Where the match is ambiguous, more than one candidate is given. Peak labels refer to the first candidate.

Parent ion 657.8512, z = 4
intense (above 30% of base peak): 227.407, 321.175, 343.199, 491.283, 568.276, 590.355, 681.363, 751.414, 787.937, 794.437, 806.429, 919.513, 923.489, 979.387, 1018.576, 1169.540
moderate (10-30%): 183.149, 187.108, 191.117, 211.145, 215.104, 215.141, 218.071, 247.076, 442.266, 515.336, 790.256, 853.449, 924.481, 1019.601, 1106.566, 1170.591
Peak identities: 321.175 (y3) | 491.283 (y5) | 590.355 (y6) | 806.429 (y8) | 919.513 (y9) | 1018.576 (y10) | 787.937 (y15(2+)) | 853.449 (y16(2+)) | 215.141 (b2) | 568.276 (b5) | 681.363 (b6) | 794.437 (b7) | 923.489 (b8) | 1169.540 (b10) | 187.108 (internal-DV-CO) | 215.104 (internal-DV) | 247.076 (internal-MD) | 343.199 (internal-VDK) | 442.266 (internal-VVDK)
Assignment: ITSHELLEMDVVDKVISEVGLSSK (confidence 0.99)
Explained intensity: 72% | Cleavages seen: 13 of 23 | Species: Streptococcus pneumoniae | Observed mass: 2627.376 Da

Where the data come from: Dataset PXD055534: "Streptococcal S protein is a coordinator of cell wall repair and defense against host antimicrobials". Sample origin: Streptococcus pneumoniae D39. Enzymatic digestion was performed using trypsin. Data acquired on Orbitrap Exploris 480.